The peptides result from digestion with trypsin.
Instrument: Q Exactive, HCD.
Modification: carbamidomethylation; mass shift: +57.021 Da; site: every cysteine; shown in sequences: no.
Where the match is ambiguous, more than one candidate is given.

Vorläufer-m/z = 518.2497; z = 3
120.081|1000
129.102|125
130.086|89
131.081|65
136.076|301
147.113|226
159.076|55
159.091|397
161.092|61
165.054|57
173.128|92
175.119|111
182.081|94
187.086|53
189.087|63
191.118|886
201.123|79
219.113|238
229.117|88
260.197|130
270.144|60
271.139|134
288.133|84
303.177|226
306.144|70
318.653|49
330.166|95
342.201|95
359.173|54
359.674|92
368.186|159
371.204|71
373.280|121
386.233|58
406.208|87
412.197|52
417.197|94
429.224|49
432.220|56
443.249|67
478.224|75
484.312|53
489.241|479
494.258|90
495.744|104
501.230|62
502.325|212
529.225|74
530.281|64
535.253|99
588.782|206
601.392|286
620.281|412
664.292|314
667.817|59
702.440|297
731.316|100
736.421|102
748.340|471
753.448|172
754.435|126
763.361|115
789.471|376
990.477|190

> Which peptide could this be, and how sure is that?
AFSAWK(gg)QMGEQR
Reliability: firm

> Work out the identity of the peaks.
  120.081 imm F
  131.081 int(SA-CO)
  159.076 int(SA)
  159.091 imm W
  175.119 y1
  191.118 a2
  219.113 b2
  288.133 b3-H2O
  303.177 y2
  306.144 b3
  359.173 b4-H2O
  371.204 int(K(gg)Q)
  429.224 int(WK(gg))
  432.220 y3
  489.241 y4
  495.744 y7++
  588.782 y8++
  620.281 y5
  667.817 y10++
  731.316 y6-NH3
  748.340 y6
  990.477 y7

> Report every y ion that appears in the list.
y1, y2, y3, y4, y5, y6, y7, y8 and y10.

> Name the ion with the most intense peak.
That peak, m/z 120.081, is imm F: the immonium ion of phenylalanine.

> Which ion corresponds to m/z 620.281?
m/z 620.281 represents y5, namely the last 5 residues (MGEQR), charge 1+.

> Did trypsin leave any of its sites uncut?
The peptide contains none.